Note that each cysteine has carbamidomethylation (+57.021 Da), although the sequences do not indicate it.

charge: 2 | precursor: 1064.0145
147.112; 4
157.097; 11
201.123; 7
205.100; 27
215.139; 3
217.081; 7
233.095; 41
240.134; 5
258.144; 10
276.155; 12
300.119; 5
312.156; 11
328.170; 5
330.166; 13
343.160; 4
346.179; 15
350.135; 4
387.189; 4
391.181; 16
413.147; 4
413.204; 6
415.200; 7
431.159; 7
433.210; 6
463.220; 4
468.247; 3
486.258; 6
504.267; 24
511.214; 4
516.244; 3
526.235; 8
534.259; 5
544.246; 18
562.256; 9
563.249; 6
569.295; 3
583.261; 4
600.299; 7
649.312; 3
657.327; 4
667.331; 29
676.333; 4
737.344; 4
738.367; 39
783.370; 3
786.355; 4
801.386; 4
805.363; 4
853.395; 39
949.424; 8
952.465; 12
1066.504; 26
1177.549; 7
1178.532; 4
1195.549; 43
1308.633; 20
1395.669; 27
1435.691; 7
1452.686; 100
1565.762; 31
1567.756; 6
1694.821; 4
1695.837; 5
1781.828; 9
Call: TMLSEIGSIENVDAYLDEK, confident, 99%
PTMs: none; Chemical formula: C91H147N21O35S; Calculated mass: 2126.0089 Da; Precursor mass error: +2.6 ppm; Bonds covered: 17 of 18; Precursor neutral mass: 2126.014 Da; Specificity: one end was not made by the enzyme; Order taken from the database: T1-M2
Labelled peaks:
147.112: y1
201.123: int. LS
205.100: a2
217.081: int. SE
233.095: b2
258.144: y2-H2O
276.155: y2
312.156: int. LSE-H2O
328.170: b3-H2O
330.166: int. LSE
343.160: int. ENV
346.179: b3
350.135: int. DAY
387.189: int. SEIG
391.181: y3
415.200: b4-H2O
433.210: b4
463.220: int. DAYL
486.258: y4-H2O
504.267: y4
534.259: a5
544.246: b5-H2O
562.256: b5
649.312: y5-H2O
657.327: b6-H2O
667.331: y5
738.367: y6
801.386: b8-H2O
853.395: y7
952.465: y8
1066.504: y9
1177.549: y10-H2O
1178.532: y10-NH3
1195.549: y10
1308.633: y11
1395.669: y12
1452.686: y13
1565.762: y14
1694.821: y15
1695.837: y15 M+1
1781.828: y16

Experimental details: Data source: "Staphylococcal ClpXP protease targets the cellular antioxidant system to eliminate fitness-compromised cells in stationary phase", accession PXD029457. Sample from Staphylococcus aureus. Digestion: trypsin. MS used: Orbitrap Fusion Lumos.